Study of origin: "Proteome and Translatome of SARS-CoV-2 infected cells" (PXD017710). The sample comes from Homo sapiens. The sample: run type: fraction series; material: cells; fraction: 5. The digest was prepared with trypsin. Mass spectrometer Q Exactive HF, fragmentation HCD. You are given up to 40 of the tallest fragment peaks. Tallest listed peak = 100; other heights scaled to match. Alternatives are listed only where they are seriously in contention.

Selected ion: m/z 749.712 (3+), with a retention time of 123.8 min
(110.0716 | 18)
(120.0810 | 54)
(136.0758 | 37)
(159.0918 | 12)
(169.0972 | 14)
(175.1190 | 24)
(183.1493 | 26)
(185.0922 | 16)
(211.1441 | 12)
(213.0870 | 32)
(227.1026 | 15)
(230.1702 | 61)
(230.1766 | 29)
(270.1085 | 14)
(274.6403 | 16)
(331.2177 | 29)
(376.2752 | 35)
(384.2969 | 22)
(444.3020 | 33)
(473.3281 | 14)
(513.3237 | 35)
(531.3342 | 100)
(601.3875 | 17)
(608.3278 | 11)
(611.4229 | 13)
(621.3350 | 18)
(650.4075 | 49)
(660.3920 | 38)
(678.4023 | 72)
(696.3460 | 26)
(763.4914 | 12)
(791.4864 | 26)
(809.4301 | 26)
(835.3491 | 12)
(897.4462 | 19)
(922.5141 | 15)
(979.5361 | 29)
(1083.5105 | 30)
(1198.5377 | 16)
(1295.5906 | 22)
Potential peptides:
* [TMT6plex]-TISFIPPDGEFELM[Oxidation]SYR | fairly high
Elemental formula: C100[13C]4H156N21[15N]O31S | Intensity explained: 70% | Backbone bonds with an ion: 6 of 16 | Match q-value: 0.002
Marked peaks: y1 at 175.12, b1 at 331.22, b2 at 444.30, b3 at 531.33, b4 at 678.40, b5 at 791.49, y5-CH4SO at 621.34, y7-CH4SO at 897.45, y9-CH4SO at 1083.51, y10-CH4SO at 1198.54, y11-CH4SO at 1295.59, b3-H2O at 513.32, b4-H2O at 660.39, a4 at 650.41, a5 at 763.49, internal IP-CO at 183.15, internal PD-CO at 185.09, internal IP at 211.14, internal PD at 213.09, internal PDG at 270.11, Imm-F at 120.08, Imm-Y at 136.08, intact tag at 230.17